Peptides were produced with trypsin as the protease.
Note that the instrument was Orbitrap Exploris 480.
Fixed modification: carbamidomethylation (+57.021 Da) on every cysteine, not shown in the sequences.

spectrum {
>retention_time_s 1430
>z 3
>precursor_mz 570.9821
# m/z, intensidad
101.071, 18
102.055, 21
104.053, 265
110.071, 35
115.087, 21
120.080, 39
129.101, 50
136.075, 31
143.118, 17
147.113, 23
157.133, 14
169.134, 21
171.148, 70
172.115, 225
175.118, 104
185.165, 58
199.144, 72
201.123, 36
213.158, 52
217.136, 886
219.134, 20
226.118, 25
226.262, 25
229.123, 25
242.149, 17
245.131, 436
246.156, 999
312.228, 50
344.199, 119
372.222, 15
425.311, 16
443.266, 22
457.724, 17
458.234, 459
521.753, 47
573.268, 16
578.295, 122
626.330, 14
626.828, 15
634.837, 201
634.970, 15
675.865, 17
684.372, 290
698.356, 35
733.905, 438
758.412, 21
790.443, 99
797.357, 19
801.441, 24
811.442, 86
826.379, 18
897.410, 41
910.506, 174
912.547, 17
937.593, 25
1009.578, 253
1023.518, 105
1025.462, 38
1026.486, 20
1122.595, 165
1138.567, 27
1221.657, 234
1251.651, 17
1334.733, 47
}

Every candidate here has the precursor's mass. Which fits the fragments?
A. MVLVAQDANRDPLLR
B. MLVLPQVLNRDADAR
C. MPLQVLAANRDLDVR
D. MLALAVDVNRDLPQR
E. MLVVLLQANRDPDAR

Option E.

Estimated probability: 99%
Peak labels: 175.118 [y1]; 246.156 [y2]; 458.234 [y4]; 457.724 [y8^2]; 521.753 [y9^2]; 578.295 [y10^2]; 634.837 [y11^2]; 684.372 [y12^2]; 733.905 [y13^2]; 790.443 [y14^2]; 245.131 [b2]; 344.199 [b3]; 443.266 [b4]; 826.379 [y7-17]; 897.410 [y8-17]; 1138.567 [y10-17]; 1251.651 [y11-17]; 626.330 [y11-17^2]; 217.136 [a2]; 171.148 [internal-VV-28]; 185.165 [internal-LV-28]; 199.144 [internal-VV]; 213.158 [internal-LV]; 242.149 [internal-LQ]; 312.228 [internal-LVV]; 425.311 [internal-LVVL]; 101.071 [immonium Q]; 104.053 [immonium M]; 626.828 [y11-17^2+i]